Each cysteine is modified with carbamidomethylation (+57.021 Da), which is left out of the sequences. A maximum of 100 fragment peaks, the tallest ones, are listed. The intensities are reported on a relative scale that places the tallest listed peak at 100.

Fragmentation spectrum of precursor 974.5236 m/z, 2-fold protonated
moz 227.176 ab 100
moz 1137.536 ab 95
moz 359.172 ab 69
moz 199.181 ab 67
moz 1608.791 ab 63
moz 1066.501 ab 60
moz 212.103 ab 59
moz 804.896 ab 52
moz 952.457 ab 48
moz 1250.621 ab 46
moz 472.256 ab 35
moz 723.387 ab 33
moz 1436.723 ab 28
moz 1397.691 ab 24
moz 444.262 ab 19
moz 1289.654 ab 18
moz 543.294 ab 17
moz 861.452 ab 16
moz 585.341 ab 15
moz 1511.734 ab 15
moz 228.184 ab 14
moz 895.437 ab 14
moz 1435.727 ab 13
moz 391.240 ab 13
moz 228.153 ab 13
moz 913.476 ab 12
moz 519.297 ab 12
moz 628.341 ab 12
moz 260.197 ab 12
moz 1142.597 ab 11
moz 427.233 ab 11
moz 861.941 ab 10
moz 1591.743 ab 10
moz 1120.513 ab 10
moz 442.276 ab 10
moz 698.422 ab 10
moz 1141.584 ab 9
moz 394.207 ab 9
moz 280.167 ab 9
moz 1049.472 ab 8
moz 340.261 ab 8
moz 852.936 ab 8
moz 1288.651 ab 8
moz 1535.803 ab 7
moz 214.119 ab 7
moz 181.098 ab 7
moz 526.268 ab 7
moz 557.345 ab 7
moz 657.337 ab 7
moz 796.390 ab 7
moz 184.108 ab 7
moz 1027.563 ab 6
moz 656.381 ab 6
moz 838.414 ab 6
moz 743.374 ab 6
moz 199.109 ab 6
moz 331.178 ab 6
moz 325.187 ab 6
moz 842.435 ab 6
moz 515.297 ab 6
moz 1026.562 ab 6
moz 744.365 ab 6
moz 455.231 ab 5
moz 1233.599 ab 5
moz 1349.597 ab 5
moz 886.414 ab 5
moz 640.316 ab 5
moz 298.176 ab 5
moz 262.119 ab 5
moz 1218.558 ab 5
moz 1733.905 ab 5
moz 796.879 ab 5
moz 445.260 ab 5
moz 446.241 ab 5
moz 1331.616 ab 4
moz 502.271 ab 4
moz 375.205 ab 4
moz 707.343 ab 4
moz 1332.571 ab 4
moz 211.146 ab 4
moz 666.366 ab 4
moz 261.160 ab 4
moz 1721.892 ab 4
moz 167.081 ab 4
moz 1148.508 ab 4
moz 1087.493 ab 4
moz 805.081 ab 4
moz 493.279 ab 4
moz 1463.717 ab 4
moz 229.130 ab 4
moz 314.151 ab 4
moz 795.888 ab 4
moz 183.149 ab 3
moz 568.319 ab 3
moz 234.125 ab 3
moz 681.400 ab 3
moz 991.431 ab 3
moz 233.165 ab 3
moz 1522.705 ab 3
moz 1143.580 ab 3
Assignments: internal-LP-CO 183.149 | internal-PN-CO 184.108 | a2 199.181 | internal-LP 211.146 | internal-PN 212.103 | b2 227.176 | internal-FL-CO 233.165 | internal-NF-CO 234.125 | y2 260.197 | internal-FL 261.160 | internal-NF 262.119 | internal-LPN 325.187 | b3 340.261 | internal-PNF 359.172 | internal-NFL 375.205 | y3 391.240 | internal-NFLA 446.241 | internal-LPNF 472.256 | y4-NH3 502.271 | y4 519.297 | internal-PNFLA 543.294 | internal-PNFLAN 657.337 | y5 666.366 | b6-NH3 681.400 | b6 698.422 | y6 723.387 | y15-H2O++ 795.888 | y15-NH3++ 796.390 | y15++ 804.896 | y7 838.414 | y8 895.437 | y9 952.457 | y10-NH3 1049.472 | y10 1066.501 | y11-NH3 1120.513 | y11 1137.536 | y12-NH3 1233.599 | y12 1250.621 | y13 1397.691 | y14 1511.734 | y15 1608.791
Peptide call: LILPNFLANGGDGFQMIK (confidence 0.99)
Modified residues: none
Formula: C90H142N22O24S
Monoisotopic mass: 1947.0288 Da
Error: +2.0 ppm
Share of listed intensity explained: 68%
Bonds covered: 15 of 17
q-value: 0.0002
Residues whose order the peaks leave open: I17-K18
Apparently also in the isolation window: VNPTVFFDIAVDGEPLGR (2+, m/z 973.50): b2 214.119 | y4 442.276 | y6 628.341 | y7 743.374 | y8 842.435 | y9 913.476 | y10 1026.562 | y11 1141.584 | y12 1288.651 | y13 1435.727

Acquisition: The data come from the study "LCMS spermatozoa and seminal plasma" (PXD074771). Sample origin: Equus caballus. Recorded for this sample: material: seminal plasma. Proteolysis was carried out with trypsin. Instrument and fragmentation method: Q Exactive HF, HCD.